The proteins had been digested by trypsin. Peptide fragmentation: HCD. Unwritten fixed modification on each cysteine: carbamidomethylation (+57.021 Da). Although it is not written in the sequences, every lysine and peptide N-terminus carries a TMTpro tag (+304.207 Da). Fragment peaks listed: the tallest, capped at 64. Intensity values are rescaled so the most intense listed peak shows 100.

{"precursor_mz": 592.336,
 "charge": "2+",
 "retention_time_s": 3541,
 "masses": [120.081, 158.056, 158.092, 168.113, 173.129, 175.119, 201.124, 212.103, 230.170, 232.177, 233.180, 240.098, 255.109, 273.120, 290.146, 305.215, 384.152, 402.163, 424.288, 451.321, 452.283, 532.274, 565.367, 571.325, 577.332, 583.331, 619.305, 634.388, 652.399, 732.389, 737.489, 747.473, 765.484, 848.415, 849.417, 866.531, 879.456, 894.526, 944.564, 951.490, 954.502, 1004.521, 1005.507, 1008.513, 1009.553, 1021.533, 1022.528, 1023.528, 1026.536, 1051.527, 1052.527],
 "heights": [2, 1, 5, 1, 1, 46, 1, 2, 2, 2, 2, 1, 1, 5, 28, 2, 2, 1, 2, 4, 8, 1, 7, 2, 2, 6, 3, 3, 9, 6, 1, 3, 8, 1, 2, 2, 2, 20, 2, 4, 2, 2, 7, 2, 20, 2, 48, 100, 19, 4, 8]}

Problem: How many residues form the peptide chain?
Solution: Its length is 7 residues.

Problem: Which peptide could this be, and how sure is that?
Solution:
1) FLSLEDR 0.99

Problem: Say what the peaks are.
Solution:
  120.081 F immonium
  158.092 y1-NH3
  173.129 int. LS-CO
  175.119 y1
  201.124 int. LS
  273.120 y2-NH3
  290.146 y2
  305.215 cleaved tag
  402.163 y3-NH3
  424.288 a1
  452.283 b1
  532.274 y4
  565.367 b2
  583.331 p-H2O(2+)
  619.305 y5
  634.388 b3-H2O
  652.399 b3
  732.389 y6
  737.489 a4
  747.473 b4-H2O
  765.484 b4
  866.531 a5
  894.526 b5
  1009.553 b6

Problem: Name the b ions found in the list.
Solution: b1, b2, b3, b4, b5 and b6.

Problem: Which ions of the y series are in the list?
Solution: y1, y2, y4, y5 and y6.

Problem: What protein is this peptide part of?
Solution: Proteasome activator complex subunit 4 (Psme4, Q5SSW2), residues 1325 to 1331.